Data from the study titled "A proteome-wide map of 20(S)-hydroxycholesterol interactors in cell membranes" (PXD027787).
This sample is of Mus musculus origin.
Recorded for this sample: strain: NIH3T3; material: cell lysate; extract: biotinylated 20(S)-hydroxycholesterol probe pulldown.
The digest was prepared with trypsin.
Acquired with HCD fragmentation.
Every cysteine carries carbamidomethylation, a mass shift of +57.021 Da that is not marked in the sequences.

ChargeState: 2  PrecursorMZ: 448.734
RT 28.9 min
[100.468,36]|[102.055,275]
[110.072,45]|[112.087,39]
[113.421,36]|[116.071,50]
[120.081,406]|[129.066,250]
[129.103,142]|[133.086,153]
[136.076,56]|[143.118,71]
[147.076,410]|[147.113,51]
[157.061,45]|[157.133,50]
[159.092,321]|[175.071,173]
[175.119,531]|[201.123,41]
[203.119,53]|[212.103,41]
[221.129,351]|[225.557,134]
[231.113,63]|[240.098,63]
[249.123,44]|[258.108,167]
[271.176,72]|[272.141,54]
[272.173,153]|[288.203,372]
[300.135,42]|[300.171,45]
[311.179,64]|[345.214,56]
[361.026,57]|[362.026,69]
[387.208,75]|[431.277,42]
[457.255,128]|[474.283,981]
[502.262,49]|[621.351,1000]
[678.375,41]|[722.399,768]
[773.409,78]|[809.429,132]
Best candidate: SSTFWLR
Confidence: 99%
Monoisotopic mass: 895.4552 Da
Share of listed intensity explained: 73%
Cleavages seen: 6 of 6
Source protein: Mitochondrial Rho GTPase 1 (Rhot1, Q8BG51)
Protein positions: 602-608
Organism: Mus musculus
Peak assignments: 112.087 is imm R-NH3 | 120.081 is imm F | 147.076 is a2+ | 157.061 is b2-H2O+ | 159.092 is imm W | 175.071 is b2+ | 175.119 is y1+ | 221.129 is int. TF-CO | 231.113 is int. TF-H2O | 249.123 is int. TF | 258.108 is b3-H2O+ | 271.176 is y2-NH3+ | 288.203 is y2+ | 300.171 is int. WL | 311.179 is y4++ | 457.255 is y3-NH3+ | 474.283 is y3+ | 621.351 is y4+ | 722.399 is y5+ | 809.429 is y6+